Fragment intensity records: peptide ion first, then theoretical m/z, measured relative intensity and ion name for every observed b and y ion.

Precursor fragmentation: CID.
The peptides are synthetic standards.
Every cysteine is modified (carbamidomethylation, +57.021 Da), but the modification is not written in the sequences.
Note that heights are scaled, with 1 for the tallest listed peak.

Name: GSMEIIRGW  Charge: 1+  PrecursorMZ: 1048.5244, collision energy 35
405.144 ... 0.140 = b4+
418.220 ... 0.090 = y3+
518.228 ... 0.210 = b5+
531.304 ... 0.090 = y4+
631.312 ... 0.090 = b6+
644.388 ... 0.690 = y5+
773.430 ... 0.160 = y6+
787.413 ... 1.000 = b7+
844.435 ... 0.910 = b8+
904.471 ... 0.070 = y7+
991.503 ... 0.030 = y8+

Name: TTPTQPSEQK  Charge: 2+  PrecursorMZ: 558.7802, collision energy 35
203.103 ... 0.030 = b2+
457.733 ... 1.000 = y8++
529.262 ... 0.030 = b5+
588.299 ... 0.060 = y5+
716.357 ... 0.020 = y6+
914.458 ... 0.130 = y8+

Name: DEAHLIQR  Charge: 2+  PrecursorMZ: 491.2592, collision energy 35
175.119 ... 0.090 = y1+
245.077 ... 0.230 = b2+
303.178 ... 0.230 = y2+
316.114 ... 0.030 = b3+
333.706 ... 0.790 = y5++
369.224 ... 0.870 = y6++
416.262 ... 0.740 = y3+
433.746 ... 0.300 = y7++
453.173 ... 0.340 = b4+
529.346 ... 1.000 = y4+
566.257 ... 0.290 = b5+
666.405 ... 0.410 = y5+
679.341 ... 0.130 = b6+
737.442 ... 0.230 = y6+
807.400 ... 0.070 = b7+

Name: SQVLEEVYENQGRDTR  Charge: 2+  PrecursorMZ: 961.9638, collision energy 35
276.167 ... 0.120 = y2+
315.166 ... 0.020 = b3+
391.194 ... 0.020 = y3+
428.250 ... 0.010 = b4+
557.293 ... 0.020 = b5+
569.765 ... 0.020 = y9++
604.316 ... 0.030 = y5+
619.300 ... 0.090 = y10++
683.821 ... 0.070 = y11++
686.336 ... 0.040 = b6+
732.375 ... 0.020 = y6+
748.342 ... 0.030 = y12++
785.404 ... 0.030 = b7+
804.884 ... 0.040 = y13++
846.418 ... 0.210 = y7+
854.418 ... 0.060 = y14++
918.448 ... 0.040 = y15++
948.467 ... 0.010 = b8+
1077.510 ... 0.030 = b9+
1138.524 ... 0.030 = y9+
1237.592 ... 0.030 = y10+
1319.611 ... 0.010 = b11+
1366.635 ... 0.020 = y11+
1532.734 ... 0.050 = b13+
1647.761 ... 1.000 = b14+
1748.809 ... 0.040 = b15+

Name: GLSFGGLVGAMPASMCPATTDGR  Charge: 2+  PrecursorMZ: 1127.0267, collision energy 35
448.215 ... 0.021 = y4+
549.263 ... 0.042 = y5+
583.750 ... 0.032 = y11++
620.300 ... 0.021 = y6+
632.340 ... 0.042 = b7+
697.797 ... 0.021 = y13++
717.353 ... 0.158 = y7+
731.409 ... 0.053 = b8+
733.315 ... 0.042 = y14++
761.826 ... 0.137 = y15++
788.430 ... 0.063 = b9+
811.360 ... 0.032 = y16++
859.467 ... 0.116 = b10+
867.902 ... 0.063 = y17++
877.383 ... 0.179 = y8+
896.413 ... 0.042 = y18++
924.924 ... 0.084 = y19++
990.508 ... 0.232 = b11+
998.458 ... 0.063 = y20++
1008.424 ... 0.095 = y9+
1041.974 ... 0.168 = y21++
1087.560 ... 0.053 = b12+
1095.456 ... 0.326 = y10+
1098.516 ... 0.316 = y22++
1158.598 ... 0.032 = b13+
1166.493 ... 0.032 = y11+
1245.630 ... 0.042 = b14+
1263.546 ... 1.000 = y12+
1376.670 ... 0.105 = b15+
1394.586 ... 0.242 = y13+
1465.623 ... 0.126 = y14+
1522.645 ... 0.421 = y15+
1536.701 ... 0.105 = b16+
1621.713 ... 0.126 = y16+
1633.754 ... 0.021 = b17+
1704.791 ... 0.042 = b18+
1734.797 ... 0.032 = y17+
1848.840 ... 0.011 = y19+
1906.886 ... 0.011 = b20+

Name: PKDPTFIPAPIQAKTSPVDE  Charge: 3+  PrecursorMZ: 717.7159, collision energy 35
263.087 ... 0.040 = y2+
362.156 ... 0.070 = y3+
400.221 ... 0.020 = b7++
459.209 ... 0.070 = y4+
484.266 ... 0.040 = b9++
532.792 ... 0.030 = b10++
546.241 ... 0.020 = y5+
589.334 ... 0.040 = b11++
592.812 ... 0.150 = y11++
647.288 ... 0.020 = y6+
653.364 ... 0.060 = b12++
676.856 ... 0.210 = y13++
686.351 ... 0.070 = b6+
688.882 ... 0.050 = b13++
733.398 ... 0.060 = y14++
752.930 ... 0.020 = b14++
775.383 ... 0.050 = y7+
799.435 ... 0.250 = b7+
803.454 ... 0.040 = b15++
846.420 ... 0.200 = y8+
895.496 ... 1.000 = b17++
896.488 ... 0.190 = b8+
905.983 ... 0.030 = y17++
945.030 ... 0.500 = b18++
963.496 ... 0.020 = y18++
967.525 ... 0.160 = b9+
974.479 ... 0.080 = y9+
1002.544 ... 0.220 = b19++
1087.563 ... 0.020 = y10+
1177.662 ... 0.010 = b11+
1184.616 ... 0.070 = y11+
1352.706 ... 0.020 = y13+

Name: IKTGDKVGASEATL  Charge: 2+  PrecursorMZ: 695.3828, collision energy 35
233.150 ... 0.070 = y2+
242.186 ... 0.220 = b2+
304.187 ... 0.010 = y3+
343.234 ... 0.050 = b3+
400.255 ... 0.010 = b4+
433.229 ... 0.010 = y4+
435.756 ... 0.010 = b9++
479.272 ... 0.020 = b10++
515.282 ... 0.210 = b5+
520.261 ... 0.050 = y5+
543.793 ... 0.170 = b11++
574.793 ... 0.010 = y12++
579.312 ... 0.530 = b12++
591.298 ... 0.040 = y6+
629.836 ... 1.000 = b13++
638.841 ... 0.430 = y13++
643.377 ... 0.190 = b6+
648.320 ... 0.100 = y7+
742.446 ... 0.260 = b7+
747.388 ... 0.090 = y8+
799.467 ... 0.080 = b8+
870.504 ... 0.220 = b9+
875.483 ... 0.250 = y9+
957.536 ... 0.110 = b10+
990.510 ... 0.050 = y10+
1047.532 ... 0.270 = y11+
1086.579 ... 0.150 = b11+
1148.579 ... 0.930 = y12+
1157.616 ... 0.230 = b12+
1258.664 ... 0.010 = b13+

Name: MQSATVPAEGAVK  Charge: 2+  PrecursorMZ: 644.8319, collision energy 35
260.106 ... 0.260 = b2+
347.138 ... 0.070 = b3+
374.240 ... 0.050 = y4+
418.175 ... 0.070 = b4+
471.766 ... 0.030 = y10++
503.282 ... 0.020 = y5+
519.223 ... 0.070 = b5+
574.320 ... 0.010 = y6+
579.312 ... 0.070 = y12++
618.292 ... 0.330 = b6+
671.372 ... 1.000 = y7+
770.441 ... 0.260 = y8+
871.488 ... 0.360 = y9+
915.424 ... 0.020 = b9+
942.525 ... 0.190 = y10+
1029.557 ... 0.860 = y11+
1043.483 ... 0.020 = b11+
1142.551 ... 0.030 = b12+

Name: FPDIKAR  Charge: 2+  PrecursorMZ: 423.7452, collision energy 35
175.119 ... 0.020 = y1+
244.171 ... 0.070 = y4++
245.128 ... 0.090 = b2+
246.156 ... 0.050 = y2+
301.685 ... 0.250 = y5++
350.211 ... 1.000 = y6++
360.155 ... 0.090 = b3+
374.251 ... 0.130 = y3+
473.239 ... 0.030 = b4+
487.335 ... 0.190 = y4+
601.334 ... 0.010 = b5+
602.362 ... 0.320 = y5+
699.415 ... 0.090 = y6+

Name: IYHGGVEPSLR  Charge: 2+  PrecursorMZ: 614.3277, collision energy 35
301.169 ... 0.010 = y5++
414.214 ... 0.150 = b3+
471.235 ... 0.030 = b4+
472.288 ... 0.160 = y4+
476.254 ... 1.000 = y9++
528.257 ... 0.020 = b5+
557.786 ... 0.110 = y10++
601.330 ... 0.060 = y5+
627.325 ... 0.040 = b6+
700.399 ... 0.030 = y6+
756.367 ... 0.080 = b7+
757.420 ... 0.150 = y7+
814.442 ... 0.470 = y8+
951.501 ... 0.070 = y9+

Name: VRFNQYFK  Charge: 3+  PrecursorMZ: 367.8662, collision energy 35
128.592 ... 0.082 = b2++
147.113 ... 0.082 = y1+
229.126 ... 0.082 = y3++
256.177 ... 0.184 = b2+
259.148 ... 0.143 = b4++
293.155 ... 0.143 = y4++
294.181 ... 0.490 = y2+
323.177 ... 0.796 = b5++
350.177 ... 0.490 = y5++
403.245 ... 0.041 = b3+
404.709 ... 0.163 = b6++
423.711 ... 0.347 = y6++
457.245 ... 1.000 = y3+
478.243 ... 0.061 = b7++
501.761 ... 0.143 = y7++
517.288 ... 0.184 = b4+
585.303 ... 0.143 = y4+
645.347 ... 0.082 = b5+